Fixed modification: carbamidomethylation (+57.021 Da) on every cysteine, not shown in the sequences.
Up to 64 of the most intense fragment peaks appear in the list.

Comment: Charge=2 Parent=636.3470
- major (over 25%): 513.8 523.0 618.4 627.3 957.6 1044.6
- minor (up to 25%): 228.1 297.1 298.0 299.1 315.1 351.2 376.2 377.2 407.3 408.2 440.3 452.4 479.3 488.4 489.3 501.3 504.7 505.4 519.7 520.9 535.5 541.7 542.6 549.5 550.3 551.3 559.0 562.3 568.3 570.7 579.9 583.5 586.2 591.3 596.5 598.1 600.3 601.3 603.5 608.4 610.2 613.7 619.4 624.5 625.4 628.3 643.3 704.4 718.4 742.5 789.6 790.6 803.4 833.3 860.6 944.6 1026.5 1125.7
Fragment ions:
488.4 → y4
704.4 → y6 +TD
803.4 → y7 +V
957.6 → y9 +PG
479.3 → y9 2+
1044.6 → y10 +S
523.0 → y10 2+
228.1 → b2 +IN
315.1 → b3 +S
568.3 → b6 +PGV
1125.7 → b11
1026.5 → y10-H2O
513.8 → y10-H2O 2+
297.1 → b3-H2O
550.3 → b6-H2O
551.3 → b6-NH3
627.3 → prec-H2O 2+
Likeliest peptide: INSPGVTDEVLK
ID confidence: 50%
Next best: LNSPGVTDEVLK [50%]
Leucine and isoleucine cannot be told apart here.
Observed mass: 1270.679 Da

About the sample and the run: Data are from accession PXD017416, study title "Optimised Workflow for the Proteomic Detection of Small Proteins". The analysed material came from Bacillus subtilis subsp. subtilis str. 168. Proteins were proteolysed with trypsin. Precursor fragmentation: CID. Fragment m/z values are accurate only to about 0.5.